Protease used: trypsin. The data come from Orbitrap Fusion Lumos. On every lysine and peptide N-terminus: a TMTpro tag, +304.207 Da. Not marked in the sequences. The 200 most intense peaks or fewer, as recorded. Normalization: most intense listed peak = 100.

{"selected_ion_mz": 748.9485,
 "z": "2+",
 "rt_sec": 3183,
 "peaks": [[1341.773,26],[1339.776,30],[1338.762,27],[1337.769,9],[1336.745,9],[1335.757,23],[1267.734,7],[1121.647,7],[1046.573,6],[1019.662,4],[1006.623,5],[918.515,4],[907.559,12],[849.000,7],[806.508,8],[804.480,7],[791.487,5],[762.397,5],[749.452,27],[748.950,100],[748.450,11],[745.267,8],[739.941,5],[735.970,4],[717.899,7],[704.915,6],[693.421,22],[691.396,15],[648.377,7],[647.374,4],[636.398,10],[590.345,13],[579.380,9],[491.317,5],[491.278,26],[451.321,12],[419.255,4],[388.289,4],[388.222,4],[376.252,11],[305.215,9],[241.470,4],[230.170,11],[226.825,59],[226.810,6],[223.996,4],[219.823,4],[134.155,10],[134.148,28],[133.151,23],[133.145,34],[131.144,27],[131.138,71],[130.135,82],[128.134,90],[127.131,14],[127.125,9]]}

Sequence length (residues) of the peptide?
It contains 10 residues.

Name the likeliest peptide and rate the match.
ADVTLGGGAK
Reliability: almost certain, 99%
Alternative assignments: none

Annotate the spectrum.
127.125 [reporter ion] | 127.131 [reporter ion] | 128.134 [reporter ion] | 130.135 [reporter ion] | 131.138 [reporter ion] | 131.144 [reporter ion] | 133.145 [reporter ion] | 133.151 [reporter ion] | 134.148 [reporter ion] | 134.155 [reporter ion] | 305.215 [tag ion] | 376.252 [b1] | 451.321 [y1] | 491.278 [b2] | 579.380 [y3] | 590.345 [b3] | 636.398 [y4] | 691.396 [b4] | 693.421 [y5] | 739.941 [prec-18^2] | 748.950 [prec^2] | 749.452 [prec^2 iso1] | 804.480 [b5] | 806.508 [y6] | 907.559 [y7] | 918.515 [b7] | 1006.623 [y8] | 1046.573 [b9] | 1121.647 [y9]

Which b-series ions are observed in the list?
b1, b2, b3, b4, b5, b7 and b9.

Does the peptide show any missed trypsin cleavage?
Missed sites: 0.

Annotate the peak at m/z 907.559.
Ion: y7. m/z: 907.559. Corresponds to the last 7 residues (TLGGGAK), charge 1+.